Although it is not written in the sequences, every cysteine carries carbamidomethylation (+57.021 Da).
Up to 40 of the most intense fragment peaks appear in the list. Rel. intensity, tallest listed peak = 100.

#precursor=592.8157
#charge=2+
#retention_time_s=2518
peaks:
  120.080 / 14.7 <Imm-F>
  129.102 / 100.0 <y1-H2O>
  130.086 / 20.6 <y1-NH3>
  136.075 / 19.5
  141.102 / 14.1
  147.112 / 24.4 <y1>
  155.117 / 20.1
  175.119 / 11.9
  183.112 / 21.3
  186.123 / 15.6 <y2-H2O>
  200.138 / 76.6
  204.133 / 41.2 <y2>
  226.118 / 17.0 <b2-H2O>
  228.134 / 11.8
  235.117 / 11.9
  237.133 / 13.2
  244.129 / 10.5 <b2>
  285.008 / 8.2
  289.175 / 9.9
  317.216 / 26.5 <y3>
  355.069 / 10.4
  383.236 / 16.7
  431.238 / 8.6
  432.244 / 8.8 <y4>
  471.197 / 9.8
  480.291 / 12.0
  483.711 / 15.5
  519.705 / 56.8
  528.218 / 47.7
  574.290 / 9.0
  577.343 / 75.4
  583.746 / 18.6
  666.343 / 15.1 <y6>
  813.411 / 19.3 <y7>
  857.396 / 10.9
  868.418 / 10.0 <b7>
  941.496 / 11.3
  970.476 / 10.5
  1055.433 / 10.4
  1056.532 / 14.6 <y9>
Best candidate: KDKFSFDLGK (prob. 99%)
Modified residues: none
Calculated monoisotopic mass: 1183.6237 Da
Share of listed intensity explained: 38%
Bond coverage: 8 of 9
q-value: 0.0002
Species: Mus musculus
Residues whose order the peaks leave open: S5-F6

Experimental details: organism=Mus musculus. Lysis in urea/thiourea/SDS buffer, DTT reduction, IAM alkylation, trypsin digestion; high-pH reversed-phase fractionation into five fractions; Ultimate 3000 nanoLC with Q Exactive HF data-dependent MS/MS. Sample details: material: male germ cells; fraction: fraction 4. The digest was prepared with trypsin. The instrument was Q Exactive HF, and the fragmentation method was HCD.